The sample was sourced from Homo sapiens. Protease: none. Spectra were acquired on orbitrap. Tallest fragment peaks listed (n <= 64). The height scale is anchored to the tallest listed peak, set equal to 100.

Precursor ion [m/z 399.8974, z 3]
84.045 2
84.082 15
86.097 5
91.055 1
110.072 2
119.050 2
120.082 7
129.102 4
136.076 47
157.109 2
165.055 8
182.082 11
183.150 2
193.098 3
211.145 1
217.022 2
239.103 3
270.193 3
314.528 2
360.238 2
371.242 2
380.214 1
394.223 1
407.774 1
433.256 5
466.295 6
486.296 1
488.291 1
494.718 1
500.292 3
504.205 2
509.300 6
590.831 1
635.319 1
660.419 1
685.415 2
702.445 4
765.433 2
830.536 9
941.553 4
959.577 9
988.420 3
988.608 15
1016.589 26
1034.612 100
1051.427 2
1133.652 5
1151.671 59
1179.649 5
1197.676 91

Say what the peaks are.
84.045 immonium E-H2O, 84.082 immonium K-NH3, 86.097 immonium L/I, 136.076 immonium Y, 182.082 y1+, 239.103 y2+, 270.193 b2+, 394.223 p-NH3+++, 433.256 b3+, 500.292 b8-NH3++, 635.319 y5-NH3+, 685.415 b5-NH3+, 702.445 b5+, 765.433 y6+, 830.536 b6+, 959.577 b7+, 988.608 a8+, 1016.589 b8+, 1197.676 p+

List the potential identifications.
RLYLRKEGY - almost certain

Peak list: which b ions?
b2, b3, b5, b6, b7 and b8.

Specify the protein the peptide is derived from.
Alpha-centractin (ACTR1A, P61163), residues 195 to 203.